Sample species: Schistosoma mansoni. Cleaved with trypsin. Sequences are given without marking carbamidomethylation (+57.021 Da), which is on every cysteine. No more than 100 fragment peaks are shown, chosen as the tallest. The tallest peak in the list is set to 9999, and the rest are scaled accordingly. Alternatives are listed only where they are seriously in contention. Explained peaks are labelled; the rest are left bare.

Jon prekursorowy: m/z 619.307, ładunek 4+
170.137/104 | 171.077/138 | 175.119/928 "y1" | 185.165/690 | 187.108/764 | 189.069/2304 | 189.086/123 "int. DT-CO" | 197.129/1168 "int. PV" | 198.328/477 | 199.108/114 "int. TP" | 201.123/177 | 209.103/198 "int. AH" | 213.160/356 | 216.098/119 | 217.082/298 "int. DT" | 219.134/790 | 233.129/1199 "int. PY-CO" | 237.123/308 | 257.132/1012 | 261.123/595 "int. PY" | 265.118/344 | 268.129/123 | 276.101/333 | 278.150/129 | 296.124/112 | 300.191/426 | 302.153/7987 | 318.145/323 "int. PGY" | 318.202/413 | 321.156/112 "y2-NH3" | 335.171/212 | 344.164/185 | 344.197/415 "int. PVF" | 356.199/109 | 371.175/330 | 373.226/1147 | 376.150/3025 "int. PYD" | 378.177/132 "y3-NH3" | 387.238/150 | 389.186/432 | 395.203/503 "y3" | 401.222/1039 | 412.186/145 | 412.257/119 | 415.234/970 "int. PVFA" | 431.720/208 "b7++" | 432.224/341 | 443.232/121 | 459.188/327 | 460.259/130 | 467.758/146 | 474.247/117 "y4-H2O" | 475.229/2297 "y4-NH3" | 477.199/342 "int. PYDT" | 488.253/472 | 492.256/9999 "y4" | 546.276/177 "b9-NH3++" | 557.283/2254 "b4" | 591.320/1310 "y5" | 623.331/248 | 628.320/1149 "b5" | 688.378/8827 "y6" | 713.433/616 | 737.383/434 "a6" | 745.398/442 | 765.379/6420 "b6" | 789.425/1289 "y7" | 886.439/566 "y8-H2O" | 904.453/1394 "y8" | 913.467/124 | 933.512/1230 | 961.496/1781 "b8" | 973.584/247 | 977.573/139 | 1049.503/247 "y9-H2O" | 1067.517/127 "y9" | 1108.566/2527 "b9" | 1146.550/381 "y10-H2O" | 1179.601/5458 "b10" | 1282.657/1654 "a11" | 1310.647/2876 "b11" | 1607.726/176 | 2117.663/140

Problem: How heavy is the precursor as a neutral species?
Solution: By the relation M = (m/z − 1.00728) × 4, M is 2473.199 Da.

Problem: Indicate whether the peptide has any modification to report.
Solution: None.

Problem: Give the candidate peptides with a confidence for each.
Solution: RWVDAHPVFAMPYDTPVPGYR (confident)

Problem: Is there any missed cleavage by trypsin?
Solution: Count: 1. Location: after R1.

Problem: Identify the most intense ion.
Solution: m/z 492.256 represents y4, namely the last 4 residues (PGYR), charge 1+.

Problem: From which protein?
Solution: Alpha-1,4 glucan phosphorylase (A0A3Q0KNL7), residues 213 to 233.

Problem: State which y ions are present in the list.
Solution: y1, y3, y4, y5, y6, y7, y8 and y9.